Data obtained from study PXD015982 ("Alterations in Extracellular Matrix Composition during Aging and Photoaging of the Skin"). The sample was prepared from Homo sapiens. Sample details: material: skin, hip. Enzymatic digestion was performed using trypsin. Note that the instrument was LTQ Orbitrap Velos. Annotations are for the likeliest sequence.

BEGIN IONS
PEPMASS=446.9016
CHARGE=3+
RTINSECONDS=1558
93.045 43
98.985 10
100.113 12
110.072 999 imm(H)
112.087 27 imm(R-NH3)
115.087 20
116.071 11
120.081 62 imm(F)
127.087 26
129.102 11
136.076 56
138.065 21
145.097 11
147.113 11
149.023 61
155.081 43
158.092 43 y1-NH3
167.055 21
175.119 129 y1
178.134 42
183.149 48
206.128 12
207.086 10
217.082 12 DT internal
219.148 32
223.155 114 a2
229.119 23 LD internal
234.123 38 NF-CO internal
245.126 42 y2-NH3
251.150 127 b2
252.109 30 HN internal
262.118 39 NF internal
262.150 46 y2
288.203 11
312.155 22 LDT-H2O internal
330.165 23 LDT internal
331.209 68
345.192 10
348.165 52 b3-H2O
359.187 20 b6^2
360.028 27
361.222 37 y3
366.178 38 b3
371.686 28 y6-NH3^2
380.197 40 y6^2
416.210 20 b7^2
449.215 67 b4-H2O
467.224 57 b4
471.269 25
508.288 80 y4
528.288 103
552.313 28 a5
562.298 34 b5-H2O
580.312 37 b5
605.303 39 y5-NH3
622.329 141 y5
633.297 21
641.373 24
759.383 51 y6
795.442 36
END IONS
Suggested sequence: HLDTLHNFVSR
Conf.: 0.99
Mods: none
Elemental formula: C59H91N19O17
Mass error: -0.8 ppm
Bonds covered: 9 of 10
Species: Homo sapiens
Order not fixed by the main ion series: H1-L2